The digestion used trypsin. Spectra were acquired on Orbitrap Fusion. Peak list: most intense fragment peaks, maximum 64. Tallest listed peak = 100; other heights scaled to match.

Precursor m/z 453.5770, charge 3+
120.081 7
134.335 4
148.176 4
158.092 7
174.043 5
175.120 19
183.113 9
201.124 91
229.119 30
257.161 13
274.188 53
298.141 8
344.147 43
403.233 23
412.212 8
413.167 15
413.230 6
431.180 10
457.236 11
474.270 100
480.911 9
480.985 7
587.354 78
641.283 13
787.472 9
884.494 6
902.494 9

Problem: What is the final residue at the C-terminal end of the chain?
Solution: Arginine, R.

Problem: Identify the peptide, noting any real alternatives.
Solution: DLDLDSIIAEVR
Match confidence: 99%

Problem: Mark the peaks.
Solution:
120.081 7 none
134.335 4 none
148.176 4 none
158.092 7 y1-NH3
174.043 5 none
175.120 19 y1
183.113 9 none
201.124 91 a2
229.119 30 b2
257.161 13 y2-NH3
274.188 53 y2
298.141 8 none
344.147 43 b3
403.233 23 y3
412.212 8 none
413.167 15 none
413.230 6 none
431.180 10 DLDS internal
457.236 11 b4
474.270 100 y4
480.911 9 none
480.985 7 none
587.354 78 y5
641.283 13 b6-H2O
787.472 9 y7
884.494 6 y8-H2O
902.494 9 y8

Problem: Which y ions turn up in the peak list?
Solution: y1, y2, y3, y4, y5, y7 and y8.